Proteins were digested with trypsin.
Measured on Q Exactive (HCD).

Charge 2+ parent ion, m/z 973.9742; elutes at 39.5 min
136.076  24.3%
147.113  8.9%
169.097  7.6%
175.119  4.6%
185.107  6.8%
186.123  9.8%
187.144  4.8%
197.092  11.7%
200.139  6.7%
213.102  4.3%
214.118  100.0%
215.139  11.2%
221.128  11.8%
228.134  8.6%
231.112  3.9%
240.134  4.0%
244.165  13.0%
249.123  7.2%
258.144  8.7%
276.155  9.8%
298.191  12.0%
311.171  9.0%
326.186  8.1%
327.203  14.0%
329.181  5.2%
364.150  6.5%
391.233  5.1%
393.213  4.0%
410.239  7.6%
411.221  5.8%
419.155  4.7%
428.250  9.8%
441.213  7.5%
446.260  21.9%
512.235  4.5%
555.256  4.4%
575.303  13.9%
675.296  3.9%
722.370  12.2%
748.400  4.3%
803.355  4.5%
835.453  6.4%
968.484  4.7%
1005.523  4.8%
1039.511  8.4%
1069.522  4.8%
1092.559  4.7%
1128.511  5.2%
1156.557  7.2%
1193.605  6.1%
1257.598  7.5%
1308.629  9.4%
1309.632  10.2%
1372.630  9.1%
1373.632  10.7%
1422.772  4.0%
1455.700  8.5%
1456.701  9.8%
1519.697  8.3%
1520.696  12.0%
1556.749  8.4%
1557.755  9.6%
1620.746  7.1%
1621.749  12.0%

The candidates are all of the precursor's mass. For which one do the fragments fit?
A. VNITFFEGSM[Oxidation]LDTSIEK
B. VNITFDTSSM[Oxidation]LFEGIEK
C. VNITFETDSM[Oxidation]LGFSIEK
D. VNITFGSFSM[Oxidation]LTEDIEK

VNITFDTSSM[Oxidation]LFEGIEK, labeled B.

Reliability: 0.99
Ion assignments:
| m/z | ion |
|---|---|
| 147.113 | y1 |
| 276.155 | y2 |
| 446.260 | y4 |
| 575.303 | y5 |
| 722.370 | y6 |
| 835.453 | y7 |
| 1069.522 | y9 |
| 1156.557 | y10 |
| 1257.598 | y11 |
| 1519.697 | y13 |
| 1620.746 | y14 |
| 214.118 | b2 |
| 327.203 | b3 |
| 428.250 | b4 |
| 258.144 | y2-H2O |
| 1005.523 | y9-CH4SO |
| 1092.559 | y10-CH4SO |
| 1193.605 | y11-CH4SO |
| 1308.629 | y12-CH4SO |
| 1455.700 | y13-CH4SO |
| 1556.749 | y14-CH4SO |
| 197.092 | b2-NH3 |
| 410.239 | b4-H2O |
| 411.221 | b4-NH3 |
| 186.123 | a2 |
| 187.144 | internal IT-CO |
| 200.139 | internal NI-CO |
| 215.139 | internal IT |
| 221.128 | internal TF-CO |
| 228.134 | internal NI |
| 231.112 | internal TF-H2O |
| 249.123 | internal TF |
| 311.171 | internal NIT-H2O |
| 329.181 | internal NIT |
| 364.150 | internal TFD |
| 1309.632 | y12-CH4SO M+1 |
| 1456.701 | y13-CH4SO M+1 |
| 1520.696 | y13 M+1 |
| 1557.755 | y14-CH4SO M+1 |
| 1621.749 | y14 M+1 |